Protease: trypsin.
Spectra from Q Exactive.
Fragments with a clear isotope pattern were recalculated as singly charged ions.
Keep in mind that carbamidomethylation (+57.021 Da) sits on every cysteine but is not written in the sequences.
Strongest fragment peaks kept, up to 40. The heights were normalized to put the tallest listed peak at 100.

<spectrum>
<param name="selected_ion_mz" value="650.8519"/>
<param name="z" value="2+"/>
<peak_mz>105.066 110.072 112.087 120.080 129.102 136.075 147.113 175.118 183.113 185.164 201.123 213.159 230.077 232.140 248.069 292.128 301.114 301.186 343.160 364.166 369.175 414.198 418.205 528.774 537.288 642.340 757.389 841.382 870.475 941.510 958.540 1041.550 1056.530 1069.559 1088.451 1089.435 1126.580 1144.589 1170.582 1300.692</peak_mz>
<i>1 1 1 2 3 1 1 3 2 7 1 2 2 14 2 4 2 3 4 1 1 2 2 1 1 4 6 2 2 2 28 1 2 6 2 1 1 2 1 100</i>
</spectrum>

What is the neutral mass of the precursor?
It comes to 1299.689 Da, via (m/z − 1.00728) × 2.

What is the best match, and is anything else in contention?
INDALSLRGEGR
Confidence: 0.99

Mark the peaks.
112.087  Imm-R-17
175.118  y(1)
232.140  y(2)
301.114  internal-NDA
343.160  b(3)
414.198  b(4)
418.205  y(4)
528.774  y(10)-17^2+
537.288  y(10)^2+
642.340  precursor-17^2+
757.389  y(7)-17
870.475  y(8)-17
941.510  y(9)-17
958.540  y(9)
1069.559  b(10)
1126.580  b(11)
1170.582  y(11)-17
1300.692  precursor

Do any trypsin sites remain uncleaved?
Yes, 1: after R8.